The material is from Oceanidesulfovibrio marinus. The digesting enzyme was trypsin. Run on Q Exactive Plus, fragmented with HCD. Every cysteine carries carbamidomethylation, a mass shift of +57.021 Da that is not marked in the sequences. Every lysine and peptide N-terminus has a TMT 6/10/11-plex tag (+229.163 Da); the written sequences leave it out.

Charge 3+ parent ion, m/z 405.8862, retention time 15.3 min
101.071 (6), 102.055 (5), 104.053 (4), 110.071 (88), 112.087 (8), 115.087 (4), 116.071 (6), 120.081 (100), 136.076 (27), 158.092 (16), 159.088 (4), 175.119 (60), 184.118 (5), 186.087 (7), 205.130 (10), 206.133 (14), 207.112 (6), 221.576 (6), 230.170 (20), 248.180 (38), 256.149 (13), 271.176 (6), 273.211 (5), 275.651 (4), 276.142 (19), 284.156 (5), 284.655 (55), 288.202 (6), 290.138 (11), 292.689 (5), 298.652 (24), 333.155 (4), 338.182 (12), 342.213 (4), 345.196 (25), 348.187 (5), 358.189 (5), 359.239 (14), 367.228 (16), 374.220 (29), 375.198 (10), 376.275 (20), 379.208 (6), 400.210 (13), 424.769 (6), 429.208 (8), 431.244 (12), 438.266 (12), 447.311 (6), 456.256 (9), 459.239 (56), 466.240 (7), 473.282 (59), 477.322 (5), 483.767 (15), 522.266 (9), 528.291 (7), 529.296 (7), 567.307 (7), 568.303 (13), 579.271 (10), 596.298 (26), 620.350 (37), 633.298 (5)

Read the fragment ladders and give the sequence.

The uncharged mass of the precursor at m/z 405.8862 (3+) is 1214.637 Da.

For the y series, read from the C-terminus and start from water plus a proton (19.018):
y1 175.119: +156.101 = R
y2 288.202: +113.083 = L/I
y3 359.239: +71.037 = A
y4 473.282: +114.043 = N
y5 620.350: +147.068 = F
Beyond the last y ion, up to the whole peptide (MH+): 595.29 = a gap of unknown composition

From the N-terminus, the b series, with one proton (1.007) as its origin:
b1 345.196: +344.189 = D with the terminal +229.16
b2 459.239: +114.043 = N
b3 596.298: +137.059 = H

DNHFNALR matches; calculated mass 1214.636 Da. The masses do not tell L from I, so that choice is not read from the ladders.

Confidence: very strong
Peak annotations:
imm F 120.081
imm H 110.071
y1 175.119
y4 473.282
b2 459.239
y5 620.350
b3 596.298
b1 345.196
b3^2 298.652
whole tag 230.170
y1-NH3 158.092
y3 359.239
precursor-NH3^3 400.210
a3 568.303
a2 431.244
b3-NH3^2 290.138
b3-NH3 579.271
y4-NH3 456.256
b5^2 429.208
imm R-NH3 112.087
int NA 186.087
y6^2 379.208
y2 288.202
y2-NH3 271.176
y3-NH3 342.213
int FNA 333.155